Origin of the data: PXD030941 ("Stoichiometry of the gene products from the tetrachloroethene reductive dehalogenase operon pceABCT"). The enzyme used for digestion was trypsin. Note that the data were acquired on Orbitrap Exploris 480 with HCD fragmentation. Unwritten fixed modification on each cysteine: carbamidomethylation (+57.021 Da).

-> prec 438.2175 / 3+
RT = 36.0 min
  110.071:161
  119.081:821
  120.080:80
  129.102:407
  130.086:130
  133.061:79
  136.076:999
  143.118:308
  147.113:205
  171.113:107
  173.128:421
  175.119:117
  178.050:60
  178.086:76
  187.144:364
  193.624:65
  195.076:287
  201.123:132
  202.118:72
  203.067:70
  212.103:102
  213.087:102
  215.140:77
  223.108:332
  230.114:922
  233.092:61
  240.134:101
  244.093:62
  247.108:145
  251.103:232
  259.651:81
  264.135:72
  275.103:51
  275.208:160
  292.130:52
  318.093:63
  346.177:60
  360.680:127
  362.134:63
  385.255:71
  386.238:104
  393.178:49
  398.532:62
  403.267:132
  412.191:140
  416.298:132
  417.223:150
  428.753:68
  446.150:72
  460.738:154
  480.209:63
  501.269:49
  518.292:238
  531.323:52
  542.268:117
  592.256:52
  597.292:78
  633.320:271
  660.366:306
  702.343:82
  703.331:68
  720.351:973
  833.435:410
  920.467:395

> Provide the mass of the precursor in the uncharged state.
1311.631 Da, from (m/z − 1.00728) × 3.

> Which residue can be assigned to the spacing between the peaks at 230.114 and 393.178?
The step is 163.064; tyrosine (Y) has residue mass 163.063 and matches it.

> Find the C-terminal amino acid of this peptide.
K, lysine.

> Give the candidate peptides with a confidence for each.
TQYSLSDDQKK
Probability correct: 0.99
Next best: none

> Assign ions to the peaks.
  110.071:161 n/a
  119.081:821 n/a
  120.080:80 n/a
  129.102:407 y1-H2O
  130.086:130 y1-NH3
  133.061:79 n/a
  136.076:999 immonium Y
  143.118:308 n/a
  147.113:205 y1
  171.113:107 n/a
  173.128:421 internal SL-CO
  175.119:117 n/a
  178.050:60 n/a
  178.086:76 n/a
  187.144:364 n/a
  193.624:65 y3-NH3 2+
  195.076:287 n/a
  201.123:132 internal SL
  202.118:72 a2
  203.067:70 internal SD
  212.103:102 b2-H2O
  213.087:102 b2-NH3
  215.140:77 n/a
  223.108:332 internal YS-CO
  230.114:922 b2
  233.092:61 internal YS-H2O
  240.134:101 n/a
  244.093:62 internal DQ
  247.108:145 n/a
  251.103:232 internal YS
  259.651:81 y4 2+
  264.135:72 internal QY-CO
  275.103:51 n/a
  275.208:160 y2
  292.130:52 internal QY
  318.093:63 internal SDD
  346.177:60 n/a
  360.680:127 y6 2+
  362.134:63 n/a
  385.255:71 y3-H2O
  386.238:104 y3-NH3
  393.178:49 b3
  398.532:62 n/a
  403.267:132 y3
  412.191:140 n/a
  416.298:132 n/a
  417.223:150 y7 2+
  428.753:68 n/a
  446.150:72 internal SDDQ
  460.738:154 y8 2+
  480.209:63 b4
  501.269:49 y4-NH3
  518.292:238 y4
  531.323:52 n/a
  542.268:117 y9 2+
  592.256:52 n/a
  597.292:78 y10-H2O 2+
  633.320:271 y5
  660.366:306 n/a
  702.343:82 y6-H2O
  703.331:68 y6-NH3
  720.351:973 y6
  833.435:410 y7
  920.467:395 y8

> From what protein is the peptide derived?
Formate--tetrahydrofolate ligase (fhs, A0A857DEV4), residues 491 to 501.